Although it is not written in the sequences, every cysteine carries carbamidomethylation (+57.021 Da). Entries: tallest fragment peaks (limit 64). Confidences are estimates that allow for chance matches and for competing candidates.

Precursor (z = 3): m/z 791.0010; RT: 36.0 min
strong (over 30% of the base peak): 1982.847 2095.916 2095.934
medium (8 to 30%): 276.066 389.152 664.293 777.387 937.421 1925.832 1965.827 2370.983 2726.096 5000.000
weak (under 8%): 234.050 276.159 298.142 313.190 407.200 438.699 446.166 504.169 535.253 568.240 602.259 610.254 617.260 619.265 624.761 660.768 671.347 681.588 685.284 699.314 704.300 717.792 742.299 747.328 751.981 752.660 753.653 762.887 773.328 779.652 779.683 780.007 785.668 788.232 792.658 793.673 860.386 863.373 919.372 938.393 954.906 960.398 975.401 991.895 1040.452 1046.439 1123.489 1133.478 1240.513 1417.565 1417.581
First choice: DCIGSNTKEENEACLDQMEK (90%)
Molecular formula: C92H151N27O40S3
Precursor mass error: +1.6 ppm
Explained intensity: 51%
Bond coverage: 10 of 19
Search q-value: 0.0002
Order taken from the database: S5-K8, E12-D16, E19-K20
Matched peaks: 276.066 [b2], 276.159 [y2], 389.152 [b3], 407.200 [y3], 438.699 [b8 2+], 446.166 [b4], 535.253 [y4], 610.254 [y10-H2O 2+], 619.265 [y10 2+], 624.761 [b11 2+], 699.314 [y18 3+], 752.660 [y19 3+], 954.906 [y16-NH3 2+], 1123.489 [y9], 1925.832 [y16], 1965.827 [y17-NH3], 1982.847 [y17], 2095.934 [y18], 2370.983 [precursor]

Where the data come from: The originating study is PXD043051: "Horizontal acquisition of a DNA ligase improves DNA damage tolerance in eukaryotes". The sample material stems from Adineta vaga. Conditions of this sample: material: whole animal soluble protein extract. Enzyme: trypsin. The instrument was timsTOF Pro.